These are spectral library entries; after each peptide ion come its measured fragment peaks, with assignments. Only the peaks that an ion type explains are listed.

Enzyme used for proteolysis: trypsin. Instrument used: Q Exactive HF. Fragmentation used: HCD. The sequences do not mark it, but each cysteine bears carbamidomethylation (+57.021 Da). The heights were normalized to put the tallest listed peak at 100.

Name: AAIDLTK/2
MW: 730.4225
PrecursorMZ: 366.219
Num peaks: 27
115.087 100 a(2)
129.102 34 y(1)-H2O
130.087 17 y(1)-NH3
143.082 32 b(2)
147.113 31 y(1)
157.134 23 internal-AI-CO
185.128 5 internal-AI
187.144 4 internal-LT-CO
197.128 9 internal-LT-H2O
201.123 18 internal-ID-CO
215.139 11 internal-LT
229.118 24 internal-ID
230.150 14 y(2)-H2O
248.160 72 y(2)
300.155 22 internal-AID
312.154 4 internal-DLT-H2O
330.166 9 internal-DLT
342.202 10 internal-IDL
343.233 4 y(3)-H2O
361.244 38 y(3)
443.250 7 internal-IDLT
458.262 7 y(4)-H2O
459.244 3 y(4)-NH3
476.271 75 y(4)
571.343 4 y(5)-H2O
589.356 87 y(5)
660.393 42 y(6)
Conf.: 99%

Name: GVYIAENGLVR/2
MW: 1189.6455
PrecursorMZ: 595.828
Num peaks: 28
129.102 23 a(2)
136.075 100 imm. Y
157.097 4 b(2)
157.133 1 internal-IA-CO
158.092 1 y(1)-NH3
175.119 11 y(1)
185.128 1 internal-IA
201.087 1 internal-AE
249.159 29 internal-YI-CO
257.160 2 y(2)-NH3
274.187 2 y(2)
277.154 5 internal-YI
320.160 25 b(3)
348.191 1 internal-YIA
387.271 1 y(3)
405.250 2 a(4)
433.244 2 b(4)
444.292 5 y(4)
541.309 1 y(5)-NH3
558.335 13 y(5)
586.826 2 prec-H2O++
669.366 2 y(6)-H2O
687.377 25 y(6)
740.405 2 y(7)-H2O
741.391 2 y(7)-NH3
758.414 82 y(7)
871.498 32 y(8)
1034.561 16 y(9)
Conf.: 99%

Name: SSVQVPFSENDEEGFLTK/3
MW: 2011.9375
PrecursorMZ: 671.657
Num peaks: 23
101.071 17 imm. Q
102.055 18 imm. E
120.080 100 imm. F
129.102 58 y(1)-H2O
130.086 43 y(1)-NH3
147.112 65 y(1)
157.060 13 b(2)-H2O
230.148 11 y(2)-H2O
248.159 30 y(2)
256.127 35 b(3)-H2O
314.148 12 internal-PFS-H2O
332.159 14 internal-PFS
361.243 16 y(3)
402.196 23 b(4)
501.263 22 b(5)
565.331 29 y(5)
690.268 12 internal-PFSEND
694.372 18 y(6)
756.841 25 y(13)++
823.415 19 y(7)
938.442 15 y(8)
1052.480 20 y(9)
1268.554 24 y(11)
Conf.: 90%

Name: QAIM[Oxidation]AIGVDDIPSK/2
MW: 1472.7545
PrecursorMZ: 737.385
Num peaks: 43
129.102 9 y(1)-H2O
130.086 5 y(1)-NH3
147.113 12 y(1)
157.097 2 internal-GV
172.108 14 a(2)
182.092 8 b(2)-H2O
183.077 3 b(2)-NH3
185.092 3 internal-PS
191.085 3 internal-M[Oxidation]A-CO
200.103 19 b(2)
216.134 4 y(2)-H2O
219.080 6 internal-M[Oxidation]A
234.144 12 y(2)
261.126 5 internal-IM[Oxidation]
295.176 4 b(3)-H2O
296.160 11 b(3)-NH3
313.186 24 b(3)
331.197 100 y(3)
332.164 15 internal-AIM[Oxidation]
387.150 7 internal-GVDD
442.212 3 b(4)-H2O
443.195 34 b(4)-NH3
444.281 19 y(4)
460.223 3 b(4)
513.248 3 b(5)-H2O
514.232 16 b(5)-NH3
531.257 5 b(5)
559.308 6 y(5)
627.319 3 b(6)-NH3
674.335 7 y(6)
684.344 4 b(7)-NH3
728.378 7 prec-H2O++
728.880 10 prec-H2O++ 13C
773.404 3 y(7)
830.425 32 y(8)
943.509 16 y(9)
1012.475 13 b(10)-H2O
1014.545 15 y(10)
1097.577 7 y(11)-CH4SO
1125.557 8 b(11)-H2O
1143.568 2 b(11)
1161.579 7 y(11)
1210.661 3 y(12)-CH4SO
Conf.: 99%

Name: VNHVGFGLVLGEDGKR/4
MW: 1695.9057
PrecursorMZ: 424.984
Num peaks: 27
102.055 8 imm. E
110.071 12 imm. H
120.081 45 imm. F
143.117 18 internal-GL-CO
171.112 9 internal-GL
175.119 26 y(1)
185.164 37 internal-LV-CO
213.160 6 internal-LV
237.134 5 internal-HV
252.108 9 internal-NH
270.180 6 internal-GLV
293.649 6 y(5)-H2O++
302.655 6 y(5)++
331.165 46 y(6)++
333.165 5 b(3)-H2O
351.177 24 b(3)
360.233 34 y(3)
387.707 60 y(7)++
437.241 12 y(8)++
450.244 8 b(4)
475.261 19 y(4)
604.303 16 y(5)
644.301 5 y(6)-NH3
661.323 100 y(6)
711.354 25 b(7)
774.406 41 y(7)
824.437 14 b(8)
Conf.: 99%

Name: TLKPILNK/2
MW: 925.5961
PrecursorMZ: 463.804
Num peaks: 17
129.102 100 y(1)-H2O
130.086 12 y(1)-NH3
147.112 19 y(1)
187.144 47 a(2)
215.139 16 b(2)
244.128 5 y(2)-NH3
261.155 11 y(2)
339.237 3 internal-LKP
356.738 9 y(6)++
357.212 3 y(3)-NH3
374.239 11 y(3)
438.270 4 internal-PILN
452.322 6 internal-LKPI
553.367 4 b(5)
567.348 5 y(5)-NH3
584.375 39 y(5)
712.469 18 y(6)
Conf.: 99%